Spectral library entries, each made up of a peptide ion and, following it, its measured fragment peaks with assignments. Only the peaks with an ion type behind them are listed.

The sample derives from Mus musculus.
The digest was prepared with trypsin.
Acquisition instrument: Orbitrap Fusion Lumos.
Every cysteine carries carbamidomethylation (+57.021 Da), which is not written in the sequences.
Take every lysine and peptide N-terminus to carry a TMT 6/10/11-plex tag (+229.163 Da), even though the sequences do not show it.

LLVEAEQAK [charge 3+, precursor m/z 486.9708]
  173.092, 8 <EA-CO internal>
  183.077, 6 <EA-H2O internal>
  201.087, 10 <EA internal>
  224.161, 3 <y2²⁺>
  230.171, 52 <whole tag>
  315.260, 13 <a1>
  343.255, 47 <b1>
  376.277, 74 <y1>
  428.344, 9 <a2>
  447.314, 77 <y2>
  456.339, 89 <b2>
  527.413, 9 <a3>
  555.408, 70 <b3>
  557.362, 4 <y3-H2O>
  558.346, 29 <y3-NH3>
  575.372, 26 <y3>
  656.456, 13 <a4>
  684.451, 100 <b4>
  686.404, 5 <y4-H2O>
  704.415, 5 <y4>
  727.493, 5 <a5>
  755.488, 31 <b5>
  856.535, 3 <a6>
  884.530, 8 <b6>
Chance of being right: 99%

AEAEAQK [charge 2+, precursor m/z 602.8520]
  230.171, 100 <whole tag>
  273.213, 18 <a1>
  301.208, 21 <b1>
  376.276, 40 <y1>
  402.256, 10 <a2>
  430.250, 30 <b2>
  473.294, 6 <a3>
  487.309, 7 <y2-NH3>
  501.288, 17 <b3>
  504.335, 10 <y2>
  575.372, 17 <y3>
  612.314, 7 <b4-H2O>
  630.331, 32 <b4>
  701.367, 17 <b5>
  704.414, 12 <y4>
  775.452, 12 <y5>
  829.427, 12 <b6>
  904.492, 8 <y6>
Chance of being right: 99%

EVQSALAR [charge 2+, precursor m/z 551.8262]
  158.093, 26 <y1-NH3>
  175.119, 100 <y1>
  229.130, 16 <y2-NH3>
  230.171, 56 <whole tag>
  246.157, 33 <y2>
  331.219, 13 <a1>
  359.214, 25 <b1>
  458.283, 15 <b2>
  517.311, 8 <y5>
  542.821, 9 <parent-H2O²⁺>
  586.341, 18 <b3>
  645.371, 10 <y6>
  655.363, 12 <b4-H2O>
  673.374, 26 <b4>
  716.416, 10 <a5>
  726.401, 8 <b5-H2O>
  744.412, 33 <b5>
  744.445, 8 <y7>
  857.495, 21 <b6>
Chance of being right: 99%